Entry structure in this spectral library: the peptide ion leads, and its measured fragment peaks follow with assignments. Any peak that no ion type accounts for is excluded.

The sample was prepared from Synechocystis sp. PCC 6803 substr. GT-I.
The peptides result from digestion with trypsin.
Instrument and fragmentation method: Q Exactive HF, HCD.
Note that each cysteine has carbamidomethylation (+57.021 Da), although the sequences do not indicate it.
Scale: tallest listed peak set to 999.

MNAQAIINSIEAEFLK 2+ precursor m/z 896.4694
147.113	72	y1
200.103	178	internal-AQ
229.064	72	b2-NH3
246.091	505	b2
271.140	172	internal-AQA
313.187	76	internal-QAI
314.146	122	internal-NAQ
317.128	364	b3
384.225	62	internal-AQAI
385.183	184	internal-NAQA
407.265	184	y3
428.159	125	b4-NH3
445.186	140	b4
499.196	203	b5-NH3
516.224	302	b5
536.308	80	y4
607.345	225	y5
612.281	183	b6-NH3
629.305	112	b6
736.387	151	y6
849.477	108	y7
936.502	186	y8
1033.525	56	y9-NH3
1050.547	659	y9
1163.631	999	y10
1276.715	536	y11
1347.753	519	y12
1458.780	82	y13-NH3
1475.809	117	y13
1546.845	72	y14
Certainty: 99%

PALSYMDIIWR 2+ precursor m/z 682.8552
136.076	35	imm Y
141.102	527	a2
169.097	999	b2
173.129	20	internal-LS-CO
175.119	97	y1
201.125	21	internal-LS
282.181	268	b3
344.173	25	y2-NH3
351.202	73	b4-H2O
361.199	64	y2
369.214	89	b4
474.283	72	y3
514.269	17	b5-H2O
587.367	207	y4
702.394	120	y5
833.434	281	y6
996.496	286	y7
1083.529	619	y8
1196.611	441	y9
1267.654	245	y10
Certainty: 99%

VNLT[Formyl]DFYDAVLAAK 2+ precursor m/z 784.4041
120.081	58	imm F
129.102	58	y1-H2O
130.086	32	y1-NH3
136.076	21	imm Y
147.113	70	y1
186.124	94	a2
197.092	202	b2-NH3
200.140	207	y2-H2O
214.119	999	b2
218.150	116	y2
228.134	79	internal-NL
289.187	179	y3
327.203	104	b3
357.176	35	internal-NLT[Formyl]
399.223	21	internal-DAVL
402.271	226	y4
472.203	33	internal-NLT[Formyl]D
501.340	80	y5
572.377	121	y6
687.404	155	y7
850.468	312	y8
997.535	175	y9
1112.562	205	y10
1223.596	270	y11-H2O
1241.604	157	y11
1354.690	198	y12
1468.732	36	y13
Certainty: 90%

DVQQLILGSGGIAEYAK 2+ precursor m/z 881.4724
136.076	94	imm Y
147.113	98	y1
187.108	174	a2
215.103	156	b2
218.150	101	y2
228.135	35	internal-VQ
242.150	85	internal-QL
257.124	331	internal-QQ
343.161	260	b3
355.234	71	internal-QLI
356.193	69	internal-VQQ
370.209	70	internal-QQL
381.214	160	y3
471.221	432	b4
510.257	110	y4
556.309	83	a5
567.275	101	b5-NH3
581.292	208	y5
584.304	568	b5
680.363	34	b6-NH3
697.387	239	b6
751.398	89	y7
808.423	178	y8
895.452	265	y9
952.473	999	y10
1065.558	822	y11
1178.642	491	y12
1291.727	177	y13
1402.754	70	y14-NH3
1419.784	73	y14
Certainty: 99%